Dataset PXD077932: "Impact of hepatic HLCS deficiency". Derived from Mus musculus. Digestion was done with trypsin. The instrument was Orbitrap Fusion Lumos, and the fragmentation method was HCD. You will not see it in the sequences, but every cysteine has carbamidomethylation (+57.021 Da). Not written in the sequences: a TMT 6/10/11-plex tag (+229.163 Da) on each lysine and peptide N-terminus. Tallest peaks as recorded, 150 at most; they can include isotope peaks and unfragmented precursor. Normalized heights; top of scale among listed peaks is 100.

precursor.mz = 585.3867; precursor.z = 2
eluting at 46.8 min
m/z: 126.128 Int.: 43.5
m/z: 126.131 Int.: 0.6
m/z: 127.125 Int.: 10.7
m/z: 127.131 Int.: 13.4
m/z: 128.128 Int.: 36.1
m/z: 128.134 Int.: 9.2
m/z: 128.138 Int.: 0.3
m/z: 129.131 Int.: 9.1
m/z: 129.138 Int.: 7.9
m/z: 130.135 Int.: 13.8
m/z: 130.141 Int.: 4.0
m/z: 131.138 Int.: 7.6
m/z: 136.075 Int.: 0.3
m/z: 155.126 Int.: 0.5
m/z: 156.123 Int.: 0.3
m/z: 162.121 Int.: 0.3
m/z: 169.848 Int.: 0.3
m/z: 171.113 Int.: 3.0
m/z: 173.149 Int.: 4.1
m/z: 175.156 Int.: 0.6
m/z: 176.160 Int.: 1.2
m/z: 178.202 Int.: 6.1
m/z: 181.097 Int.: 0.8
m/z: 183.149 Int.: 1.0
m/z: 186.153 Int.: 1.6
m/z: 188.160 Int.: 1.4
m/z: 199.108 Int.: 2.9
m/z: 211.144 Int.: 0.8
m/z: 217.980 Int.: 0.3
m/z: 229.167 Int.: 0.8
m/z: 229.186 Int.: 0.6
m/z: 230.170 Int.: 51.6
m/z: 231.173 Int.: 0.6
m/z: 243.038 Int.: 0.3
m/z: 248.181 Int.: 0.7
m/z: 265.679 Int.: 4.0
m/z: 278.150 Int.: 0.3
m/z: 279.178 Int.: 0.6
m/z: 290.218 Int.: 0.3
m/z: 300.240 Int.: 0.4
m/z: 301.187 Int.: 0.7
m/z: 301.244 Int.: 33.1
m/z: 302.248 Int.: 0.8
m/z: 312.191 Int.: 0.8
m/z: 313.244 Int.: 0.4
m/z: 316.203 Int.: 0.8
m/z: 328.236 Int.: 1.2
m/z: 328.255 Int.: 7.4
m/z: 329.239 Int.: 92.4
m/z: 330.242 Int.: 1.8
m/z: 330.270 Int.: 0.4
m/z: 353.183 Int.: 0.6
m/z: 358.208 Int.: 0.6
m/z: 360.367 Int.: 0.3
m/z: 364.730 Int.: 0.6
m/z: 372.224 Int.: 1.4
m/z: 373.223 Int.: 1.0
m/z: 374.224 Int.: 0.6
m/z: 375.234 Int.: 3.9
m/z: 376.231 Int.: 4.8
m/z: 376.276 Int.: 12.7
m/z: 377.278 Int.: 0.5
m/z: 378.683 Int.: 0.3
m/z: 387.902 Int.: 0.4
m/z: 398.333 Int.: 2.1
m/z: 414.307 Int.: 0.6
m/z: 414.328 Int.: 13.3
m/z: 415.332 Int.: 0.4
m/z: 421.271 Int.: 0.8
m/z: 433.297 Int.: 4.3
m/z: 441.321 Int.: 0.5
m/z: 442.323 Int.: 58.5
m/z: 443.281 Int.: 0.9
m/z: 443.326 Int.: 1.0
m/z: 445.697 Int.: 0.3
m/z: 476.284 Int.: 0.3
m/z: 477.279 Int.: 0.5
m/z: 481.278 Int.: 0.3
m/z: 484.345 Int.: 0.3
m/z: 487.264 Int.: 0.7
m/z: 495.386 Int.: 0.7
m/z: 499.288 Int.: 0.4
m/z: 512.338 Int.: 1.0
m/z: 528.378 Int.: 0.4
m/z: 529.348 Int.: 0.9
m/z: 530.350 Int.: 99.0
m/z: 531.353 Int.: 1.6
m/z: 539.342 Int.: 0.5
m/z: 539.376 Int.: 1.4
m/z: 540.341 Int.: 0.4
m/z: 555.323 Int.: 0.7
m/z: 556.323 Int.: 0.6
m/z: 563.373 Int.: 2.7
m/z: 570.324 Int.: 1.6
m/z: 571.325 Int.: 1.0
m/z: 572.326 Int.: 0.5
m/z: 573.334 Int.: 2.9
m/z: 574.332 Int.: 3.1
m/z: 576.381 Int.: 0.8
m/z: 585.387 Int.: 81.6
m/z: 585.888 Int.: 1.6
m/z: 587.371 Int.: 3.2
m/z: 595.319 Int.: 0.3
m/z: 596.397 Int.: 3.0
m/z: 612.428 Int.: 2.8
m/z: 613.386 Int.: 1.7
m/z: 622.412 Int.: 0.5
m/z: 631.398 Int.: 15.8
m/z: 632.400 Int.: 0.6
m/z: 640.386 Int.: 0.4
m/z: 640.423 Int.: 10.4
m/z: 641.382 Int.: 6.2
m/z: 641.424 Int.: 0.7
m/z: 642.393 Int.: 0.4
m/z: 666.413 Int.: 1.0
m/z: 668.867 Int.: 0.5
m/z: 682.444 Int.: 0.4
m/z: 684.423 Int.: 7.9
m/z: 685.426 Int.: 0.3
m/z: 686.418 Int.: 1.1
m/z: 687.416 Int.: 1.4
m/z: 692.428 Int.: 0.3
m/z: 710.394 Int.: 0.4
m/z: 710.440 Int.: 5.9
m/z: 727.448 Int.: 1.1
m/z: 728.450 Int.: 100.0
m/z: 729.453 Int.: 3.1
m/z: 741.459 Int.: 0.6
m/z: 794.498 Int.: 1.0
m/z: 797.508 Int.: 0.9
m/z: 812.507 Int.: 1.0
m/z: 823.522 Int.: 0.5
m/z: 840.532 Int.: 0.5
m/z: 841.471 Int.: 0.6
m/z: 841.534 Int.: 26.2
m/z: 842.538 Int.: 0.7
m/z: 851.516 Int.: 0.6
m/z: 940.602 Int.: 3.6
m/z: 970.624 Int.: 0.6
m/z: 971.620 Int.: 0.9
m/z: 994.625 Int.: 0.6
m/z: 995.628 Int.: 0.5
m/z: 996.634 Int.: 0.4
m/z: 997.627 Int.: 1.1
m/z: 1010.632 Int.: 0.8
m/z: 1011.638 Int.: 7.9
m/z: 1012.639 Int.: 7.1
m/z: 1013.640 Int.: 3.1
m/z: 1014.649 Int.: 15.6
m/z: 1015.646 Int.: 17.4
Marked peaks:
- 376.28: y1
- 433.30: y2
- 530.35: y3
- 631.40: y4
- 316.20: y4++
- 728.45: y5
- 364.73: y5++
- 841.53: y6
- 421.27: y6++
- 329.24: b1
- 442.32: b2
- 539.38: b3
- 640.42: b4
- 794.50: b6
- 512.34: y3-H2O
- 613.39: y4-H2O
- 710.44: y5-H2O
- 823.52: y6-H2O
- 622.41: b4-H2O
- 301.24: a1
- 414.33: a2
- 612.43: a4
- 576.38: p-H2O++
- 585.39: p++
- 171.11: internal PT-CO
- 181.10: internal PT-H2O
- 183.15: internal IP-CO
- 199.11: internal PT
- 211.14: internal IP
- 312.19: internal IPT
- 353.18: internal PTPG
- 230.17: tag ion
- 126.13: tag reporter
- 126.13: tag reporter
- 127.13: tag reporter
- 127.13: tag reporter
- 128.13: tag reporter
- 128.13: tag reporter
- 128.14: tag reporter
- 129.13: tag reporter
- 129.14: tag reporter
- 130.14: tag reporter
- 130.14: tag reporter
- 131.14: tag reporter
- 231.17: tag ion 13C
- 302.25: a1 13C
- 330.24: b1 13C
- 377.28: y1 13C
- 415.33: a2 13C
- 443.33: b2 13C
- 531.35: y3 13C
- 585.89: p++ 13C
- 632.40: y4 13C
- 641.42: b4 13C
- 729.45: y5 13C
- 842.54: y6 13C
Best candidate: VIPTPGK
Confidence in the match: 0.98
Elemental formula: C49[13C]8H98N10[15N]2O13; Calculated monoisotopic mass: 1168.7585 Da; Mass error: +0.3 ppm; Backbone bonds with an ion: 6 of 6; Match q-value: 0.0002; Precursor neutral mass: 1168.759 Da; Order not shown by the fragments: none